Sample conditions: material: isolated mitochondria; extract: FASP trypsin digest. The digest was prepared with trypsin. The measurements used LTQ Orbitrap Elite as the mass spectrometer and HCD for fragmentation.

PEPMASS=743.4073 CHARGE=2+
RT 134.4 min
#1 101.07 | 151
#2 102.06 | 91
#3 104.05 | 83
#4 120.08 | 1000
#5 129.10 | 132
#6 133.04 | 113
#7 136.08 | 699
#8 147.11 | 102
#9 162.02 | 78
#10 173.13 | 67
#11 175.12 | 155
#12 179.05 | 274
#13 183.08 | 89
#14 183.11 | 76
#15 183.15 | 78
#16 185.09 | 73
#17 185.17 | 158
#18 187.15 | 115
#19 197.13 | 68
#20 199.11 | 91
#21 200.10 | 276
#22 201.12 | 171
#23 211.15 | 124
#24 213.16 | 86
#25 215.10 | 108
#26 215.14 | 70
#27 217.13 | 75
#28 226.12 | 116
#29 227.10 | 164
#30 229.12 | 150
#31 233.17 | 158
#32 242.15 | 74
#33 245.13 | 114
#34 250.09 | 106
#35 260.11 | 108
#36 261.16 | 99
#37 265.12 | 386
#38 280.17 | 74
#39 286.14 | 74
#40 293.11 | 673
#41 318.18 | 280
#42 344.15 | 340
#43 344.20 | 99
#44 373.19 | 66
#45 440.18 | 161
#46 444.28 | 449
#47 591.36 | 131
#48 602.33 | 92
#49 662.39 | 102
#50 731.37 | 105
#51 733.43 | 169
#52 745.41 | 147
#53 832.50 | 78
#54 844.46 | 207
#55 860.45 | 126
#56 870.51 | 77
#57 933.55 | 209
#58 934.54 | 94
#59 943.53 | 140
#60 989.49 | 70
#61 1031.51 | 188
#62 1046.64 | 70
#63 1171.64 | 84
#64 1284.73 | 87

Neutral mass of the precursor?
1484.800 Da, calculated as (m/z − 1.00728) × 2.

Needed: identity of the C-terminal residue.
Lysine [K].

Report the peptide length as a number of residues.
13 residues long.

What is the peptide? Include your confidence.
{"YEFITVAAFPSIK": "secure"}

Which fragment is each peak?
mz,ion
147.11,y(1)
444.28,y(4)
591.36,y(5)
662.39,y(6)
733.43,y(7)
832.50,y(8)
933.55,y(9)
293.11,b(2)
440.18,b(3)
129.10,y(1)-H2O
265.12,a(2)
173.13,internal TV-CO
183.11,internal TV-H2O
185.09,internal PS
187.15,internal IT-CO
197.13,internal IT-H2O
201.12,internal TV
215.14,internal IT
217.13,internal FP-CO
233.17,internal FI-CO
242.15,internal VAA
245.13,internal FP
261.16,internal FI
102.06,Imm-E
120.08,Imm-F
136.08,Imm-Y